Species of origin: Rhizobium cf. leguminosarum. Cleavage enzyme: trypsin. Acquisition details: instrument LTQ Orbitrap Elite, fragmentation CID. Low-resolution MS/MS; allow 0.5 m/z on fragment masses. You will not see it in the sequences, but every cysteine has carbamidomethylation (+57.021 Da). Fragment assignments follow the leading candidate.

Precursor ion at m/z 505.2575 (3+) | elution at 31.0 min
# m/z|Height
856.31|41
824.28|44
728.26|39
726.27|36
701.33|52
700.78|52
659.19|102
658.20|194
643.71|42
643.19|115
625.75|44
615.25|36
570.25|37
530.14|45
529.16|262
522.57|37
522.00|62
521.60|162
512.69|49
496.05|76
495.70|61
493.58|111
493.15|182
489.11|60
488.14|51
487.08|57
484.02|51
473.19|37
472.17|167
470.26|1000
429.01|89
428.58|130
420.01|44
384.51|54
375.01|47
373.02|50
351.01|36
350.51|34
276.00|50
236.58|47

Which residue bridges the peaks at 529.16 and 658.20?
The interval measures 129.04 and matches glutamate (E), residue mass 129.04.

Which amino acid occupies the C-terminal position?
Arginine [R].

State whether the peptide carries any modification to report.
No modification to report.

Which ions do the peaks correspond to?
276.00: y2 +TR | 472.17: y4 +PV | 236.58: y4++ | 529.16: y5 +G | 658.20: y6 +E | 643.19: y11++ | 700.78: y12++ +D | 615.25: b5 | 728.26: b6 +L | 856.31: b7 +Q | 428.58: b7++ | 493.15: b8++ +E | 521.60: b9++ +G | 570.25: b10++ +P | 473.19: y4 isotope | 530.14: y5 isotope | 659.19: y6 isotope

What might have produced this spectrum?
  LDDRDLQEGPVTR: secure, 99%

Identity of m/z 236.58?
For m/z 236.58, the assignment is y4++: the last 4 residues (PVTR), charge 2+.

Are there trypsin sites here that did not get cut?
No cut occurred after R4, so the count is 1.

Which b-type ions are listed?
b5, b6, b7, b8, b9 and b10.